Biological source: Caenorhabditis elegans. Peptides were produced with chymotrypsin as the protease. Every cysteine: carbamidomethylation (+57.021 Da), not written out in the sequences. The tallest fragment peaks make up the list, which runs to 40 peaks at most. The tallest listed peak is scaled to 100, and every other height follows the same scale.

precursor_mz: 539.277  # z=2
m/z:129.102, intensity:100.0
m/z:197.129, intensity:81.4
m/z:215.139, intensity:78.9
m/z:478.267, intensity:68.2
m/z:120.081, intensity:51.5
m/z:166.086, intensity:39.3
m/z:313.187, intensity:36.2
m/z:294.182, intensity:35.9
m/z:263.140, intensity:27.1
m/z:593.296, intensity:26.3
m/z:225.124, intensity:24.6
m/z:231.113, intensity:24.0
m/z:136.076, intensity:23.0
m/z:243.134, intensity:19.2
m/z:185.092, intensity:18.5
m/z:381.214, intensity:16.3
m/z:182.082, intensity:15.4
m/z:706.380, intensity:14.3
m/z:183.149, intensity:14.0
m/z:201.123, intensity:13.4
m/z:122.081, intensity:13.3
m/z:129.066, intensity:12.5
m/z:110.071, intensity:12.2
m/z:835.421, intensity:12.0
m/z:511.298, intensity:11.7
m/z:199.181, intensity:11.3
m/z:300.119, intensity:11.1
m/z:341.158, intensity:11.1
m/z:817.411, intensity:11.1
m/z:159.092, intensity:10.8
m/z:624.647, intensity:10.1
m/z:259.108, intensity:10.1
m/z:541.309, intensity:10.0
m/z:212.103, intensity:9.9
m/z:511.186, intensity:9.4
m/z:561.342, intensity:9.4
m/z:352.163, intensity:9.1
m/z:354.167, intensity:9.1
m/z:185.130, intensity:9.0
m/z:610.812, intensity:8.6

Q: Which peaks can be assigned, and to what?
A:
166.086 y(1) +F
294.182 y(2) +K
381.214 y(3) +S
478.267 y(4) +P
593.296 y(5) +D
706.380 y(6) +I
835.421 y(7) +E
243.134 b(2) +EI
817.411 y(7)-H2O
225.124 b(2)-H2O
354.167 b(3)-H2O
215.139 a(2)
185.092 int. PS
300.119 int. DPS
313.187 int. PSK
120.081 imm. F

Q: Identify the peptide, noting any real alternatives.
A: EIEIDPSKF - 99%

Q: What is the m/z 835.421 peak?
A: The signal at m/z 835.421 is annotated y(7): the last 7 residues (EIDPSKF), charge 1+.

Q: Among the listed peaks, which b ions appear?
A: b2.

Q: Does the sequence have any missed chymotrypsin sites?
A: No missed sites.

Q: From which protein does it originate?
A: Small-subunit processome (CELE_F27C1.6, P91280), residues 464 to 472.